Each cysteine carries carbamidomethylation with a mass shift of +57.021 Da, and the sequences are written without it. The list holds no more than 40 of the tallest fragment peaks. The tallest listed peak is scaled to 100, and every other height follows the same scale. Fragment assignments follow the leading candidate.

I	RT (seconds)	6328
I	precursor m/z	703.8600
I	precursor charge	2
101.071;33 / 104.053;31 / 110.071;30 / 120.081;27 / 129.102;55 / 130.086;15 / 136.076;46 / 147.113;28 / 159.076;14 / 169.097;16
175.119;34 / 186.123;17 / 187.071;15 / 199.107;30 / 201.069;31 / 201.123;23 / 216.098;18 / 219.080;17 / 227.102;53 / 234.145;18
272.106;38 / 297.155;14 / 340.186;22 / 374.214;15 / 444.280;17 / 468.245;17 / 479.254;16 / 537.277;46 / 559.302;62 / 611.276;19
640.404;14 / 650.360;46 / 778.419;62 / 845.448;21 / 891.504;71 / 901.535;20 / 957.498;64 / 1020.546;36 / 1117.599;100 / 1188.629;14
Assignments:
* 101.071 = immonium Q
* 104.053 = immonium M
* 136.076 = immonium Y
* 159.076 = int(SA)
* 169.097 = int(AP)
* 175.119 = y1
* 199.107 = int(PE-CO)
* 201.069 = b2-H2O
* 219.080 = b2
* 227.102 = int(PE)
* 272.106 = b3-H2O
* 340.186 = int(PEL)
* 374.214 = y3
* 468.245 = int(PELQ)
* 537.277 = y4
* 559.302 = y9²⁺
* 650.360 = y5
* 778.419 = y6
* 891.504 = y7
* 1020.546 = y8
* 1117.599 = y9
* 1188.629 = y10
Hits:
1) MSAPELQIYQAR, almost certain, 99%
Share of listed intensity explained: 66%
Cleavages seen: 9 of 11
Precursor neutral mass: 1405.705 Da

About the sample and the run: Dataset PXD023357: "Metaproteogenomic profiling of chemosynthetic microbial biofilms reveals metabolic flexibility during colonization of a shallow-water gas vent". Recorded for this sample: organism: microbial mat metagenome (Epsilon- and Gammaproteobacteria); material: filamentous microbial biofilm; setting: shallow-water marine gas vent, about 3 m depth; extract: total protein, Laemmli buffer and urea, in-gel trypsin digest; method: label-free nanoLC-MS/MS, C18, Q Exactive HF, data-dependent acquisition. Protease: trypsin.